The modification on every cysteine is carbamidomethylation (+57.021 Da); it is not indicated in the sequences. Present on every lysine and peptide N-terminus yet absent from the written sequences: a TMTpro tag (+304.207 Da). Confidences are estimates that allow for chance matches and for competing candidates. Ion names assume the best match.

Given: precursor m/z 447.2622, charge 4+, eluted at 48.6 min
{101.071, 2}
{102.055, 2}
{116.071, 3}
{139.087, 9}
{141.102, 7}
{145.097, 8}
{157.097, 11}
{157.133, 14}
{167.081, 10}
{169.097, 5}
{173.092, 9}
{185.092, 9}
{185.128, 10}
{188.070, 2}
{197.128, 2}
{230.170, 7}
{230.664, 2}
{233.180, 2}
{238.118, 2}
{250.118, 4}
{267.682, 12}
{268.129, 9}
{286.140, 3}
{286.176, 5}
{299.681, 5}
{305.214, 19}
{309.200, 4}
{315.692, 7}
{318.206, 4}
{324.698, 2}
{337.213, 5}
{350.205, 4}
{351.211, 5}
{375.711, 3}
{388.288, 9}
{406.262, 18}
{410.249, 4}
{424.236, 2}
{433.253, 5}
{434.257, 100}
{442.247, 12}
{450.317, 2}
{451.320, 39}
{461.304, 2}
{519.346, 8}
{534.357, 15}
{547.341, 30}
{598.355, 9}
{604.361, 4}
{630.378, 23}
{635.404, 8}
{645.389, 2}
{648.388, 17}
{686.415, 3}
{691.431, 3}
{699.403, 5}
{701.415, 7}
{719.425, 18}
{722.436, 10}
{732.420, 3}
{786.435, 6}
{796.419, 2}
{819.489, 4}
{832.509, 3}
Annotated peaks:
102.055 → immonium E
141.102 → internal-AP-CO
145.097 → internal-TA-CO
157.097 → internal-PS-CO
157.133 → internal-AL-CO
167.081 → internal-PS-H2O
169.097 → internal-AP
173.092 → internal-TA
185.092 → internal-PS
185.128 → internal-AL
267.682 → y2-CH4SO++
268.129 → internal-PST-H2O
286.140 → internal-PST
286.176 → internal-ITA
299.681 → y2++
305.214 → whole tag
318.206 → y3-CH4SO++
350.205 → y3++
406.262 → a1
410.249 → y5-CH4SO++
434.257 → b1
442.247 → y5++
451.320 → y1
519.346 → a2
534.357 → y2-CH4SO
547.341 → b2
598.355 → y2
630.378 → b3-H2O
635.404 → y3-CH4SO
648.388 → b3
691.431 → a4
699.403 → y3
701.415 → b4-H2O
719.425 → b4
722.436 → y4-CH4SO
786.435 → y4
819.489 → y5-CH4SO
832.509 → b5
Shortlist:
1. EITALAPSTM(+15.99)K (very high)
Modifications: oxidation on M10
Elemental formula: C66[13C]14H138N14[15N]4O24S
Monoisotopic mass: 1785.0203 Da
Precursor error: -0.3 ppm
Intensity explained: 84%
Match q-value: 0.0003

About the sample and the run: Sample: Homo sapiens. Sample details: strain: PC3; fraction: 12. Digestion of the proteins employed trypsin. Spectra were acquired by HCD fragmentation; the instrument was Q Exactive.